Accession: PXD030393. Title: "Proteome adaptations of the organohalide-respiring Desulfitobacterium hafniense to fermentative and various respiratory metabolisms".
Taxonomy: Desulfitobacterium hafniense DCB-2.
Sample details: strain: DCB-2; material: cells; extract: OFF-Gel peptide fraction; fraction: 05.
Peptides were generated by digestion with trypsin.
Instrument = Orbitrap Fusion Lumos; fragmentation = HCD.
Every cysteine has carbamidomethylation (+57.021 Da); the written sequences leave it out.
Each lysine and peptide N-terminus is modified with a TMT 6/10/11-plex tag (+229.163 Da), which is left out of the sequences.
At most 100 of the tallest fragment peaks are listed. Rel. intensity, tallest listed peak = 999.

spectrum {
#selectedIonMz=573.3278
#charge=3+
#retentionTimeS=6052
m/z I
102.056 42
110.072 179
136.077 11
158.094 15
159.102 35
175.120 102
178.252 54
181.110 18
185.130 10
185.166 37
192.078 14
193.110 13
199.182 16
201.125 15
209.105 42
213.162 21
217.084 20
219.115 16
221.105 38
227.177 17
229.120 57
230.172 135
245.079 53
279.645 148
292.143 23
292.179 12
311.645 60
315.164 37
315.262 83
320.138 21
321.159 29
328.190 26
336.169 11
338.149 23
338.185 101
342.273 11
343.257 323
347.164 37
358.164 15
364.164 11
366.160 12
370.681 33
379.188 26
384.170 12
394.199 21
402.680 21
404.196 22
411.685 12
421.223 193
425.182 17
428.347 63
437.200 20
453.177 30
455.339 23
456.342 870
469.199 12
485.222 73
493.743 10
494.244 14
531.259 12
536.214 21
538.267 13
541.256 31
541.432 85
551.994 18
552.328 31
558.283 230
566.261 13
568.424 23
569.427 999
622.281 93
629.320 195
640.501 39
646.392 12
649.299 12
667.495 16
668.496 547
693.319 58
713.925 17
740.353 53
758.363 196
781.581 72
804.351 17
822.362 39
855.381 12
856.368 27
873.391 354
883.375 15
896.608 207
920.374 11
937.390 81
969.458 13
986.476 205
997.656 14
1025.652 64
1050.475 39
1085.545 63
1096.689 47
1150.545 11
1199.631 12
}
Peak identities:
- 175.120: y1
- 338.185: y2
- 485.222: y3
- 622.281: y4
- 311.645: y4 2+
- 693.319: y5
- 347.164: y5 2+
- 822.362: y6
- 411.685: y6 2+
- 937.390: y7
- 469.199: y7 2+
- 1050.475: y8
- 343.257: b1
- 456.342: b2
- 569.427: b3
- 668.496: b4
- 781.581: b5
- 896.608: b6
- 1025.652: b7
- 1096.689: b8
- 158.094: y1-NH3
- 321.159: y2-NH3
- 421.223: y3-CH4SO
- 558.283: y4-CH4SO
- 279.645: y4-CH4SO 2+
- 629.320: y5-CH4SO
- 315.164: y5-CH4SO 2+
- 758.363: y6-CH4SO
- 804.351: y6-H2O
- 402.680: y6-H2O 2+
- 873.391: y7-CH4SO
- 437.200: y7-CH4SO 2+
- 986.476: y8-CH4SO
- 1085.545: y9-CH4SO
- 315.262: a1
- 428.347: a2
- 541.432: a3
- 640.501: a4
- 997.656: a7
- 551.994: precursor-CH4SO 3+
- 181.110: internal AH-CO
- 185.166: internal IV-CO
- 199.182: internal LI-CO
- 201.125: internal LD-CO
- 209.105: internal AH
- 213.162: internal IV
- 217.084: internal DE-CO
- 227.177: internal LI
- 229.120: internal LD
- 245.079: internal DE
- 320.138: internal EAH-H2O
- 328.190: internal VLD
- 338.149: internal EAH
- 358.164: internal LDE
- 453.177: internal DEAH
- 102.056: imm E
- 110.072: imm H
- 136.077: imm Y
- 230.172: cleaved tag
- 552.328: precursor-CH4SO 3+ isotope
Rank 1: LLIVLDEAHM[Oxidation]YR [0.99]
Modified residues: oxidation on M10 | Calculated monoisotopic mass: 1716.9436 Da | Explained intensity: 90% | Bond coverage: 11 of 11 | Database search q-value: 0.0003 | Protein match: DEAD/DEAH box helicase domain protein (Dhaf_0631, B8FV51)